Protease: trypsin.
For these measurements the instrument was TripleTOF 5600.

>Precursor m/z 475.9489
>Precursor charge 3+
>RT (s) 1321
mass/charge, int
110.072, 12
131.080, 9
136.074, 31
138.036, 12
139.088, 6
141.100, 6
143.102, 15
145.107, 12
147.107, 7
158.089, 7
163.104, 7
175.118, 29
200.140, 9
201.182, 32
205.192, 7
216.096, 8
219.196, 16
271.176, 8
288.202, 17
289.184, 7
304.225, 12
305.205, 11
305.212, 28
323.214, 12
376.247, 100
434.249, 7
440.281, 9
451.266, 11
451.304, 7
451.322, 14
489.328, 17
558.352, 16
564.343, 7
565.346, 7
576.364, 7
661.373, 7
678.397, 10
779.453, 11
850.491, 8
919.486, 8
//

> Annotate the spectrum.
mz,ion
376.247,b1
136.074,Y immonium
175.118,y1
305.212,intact tag
288.202,y2
489.328,b2
558.352,b3-H2O
779.453,y6
451.266,y3
678.397,y5
216.096,TN internal
850.491,y7
271.176,y2-NH3
919.486,y8-H2O
661.373,y5-NH3
576.364,b3
158.089,y1-NH3
564.343,y4

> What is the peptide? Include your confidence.
- (itraq8)-AISATNLYLR | almost certain